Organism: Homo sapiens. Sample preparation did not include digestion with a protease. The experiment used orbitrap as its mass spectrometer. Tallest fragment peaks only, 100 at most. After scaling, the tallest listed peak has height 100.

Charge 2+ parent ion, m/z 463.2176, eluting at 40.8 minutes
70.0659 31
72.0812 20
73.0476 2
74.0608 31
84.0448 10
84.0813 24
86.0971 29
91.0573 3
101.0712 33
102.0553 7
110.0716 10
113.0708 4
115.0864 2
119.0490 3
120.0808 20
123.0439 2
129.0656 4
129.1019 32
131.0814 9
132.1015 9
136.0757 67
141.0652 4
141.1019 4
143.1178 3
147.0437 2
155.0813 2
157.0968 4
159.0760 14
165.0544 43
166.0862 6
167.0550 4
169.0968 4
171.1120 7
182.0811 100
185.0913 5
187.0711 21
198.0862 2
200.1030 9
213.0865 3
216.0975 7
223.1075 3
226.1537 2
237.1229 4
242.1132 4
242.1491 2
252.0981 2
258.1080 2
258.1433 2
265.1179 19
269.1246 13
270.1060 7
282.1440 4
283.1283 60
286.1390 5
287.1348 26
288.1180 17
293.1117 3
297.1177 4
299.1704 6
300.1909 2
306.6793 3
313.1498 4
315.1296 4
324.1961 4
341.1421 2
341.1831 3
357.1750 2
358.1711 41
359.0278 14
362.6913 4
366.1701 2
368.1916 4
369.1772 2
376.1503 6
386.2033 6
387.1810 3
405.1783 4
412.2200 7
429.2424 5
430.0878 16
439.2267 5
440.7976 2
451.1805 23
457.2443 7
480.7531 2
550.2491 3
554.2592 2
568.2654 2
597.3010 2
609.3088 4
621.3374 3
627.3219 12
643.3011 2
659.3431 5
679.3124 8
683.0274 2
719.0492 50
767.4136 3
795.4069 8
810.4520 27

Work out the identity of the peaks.
imm(V) 72.0812, imm(T) 74.0608, imm(E-H2O) 84.0448, imm(Q) 101.0712, imm(E) 102.0553, a2 131.0814, imm(Y) 136.0757, b2-H2O 141.0652, b2 159.0760, y1 182.0811, y2-H2O 265.1179, b3-H2O 269.1246, b3-NH3 270.1060, y2 283.1283, internal VGE 286.1390, b3 287.1348, internal GET 288.1180, internal QAV 299.1704, b4-NH3 341.1421, internal AVGE 357.1750, b4 358.1711, internal SQAV 386.2033, a5 429.2424, b5-H2O 439.2267, y4-H2O 451.1805, b5 457.2443, y5-H2O 550.2491, y5 568.2654, b7 643.3011

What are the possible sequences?
- ASQAVGETY, probability 99%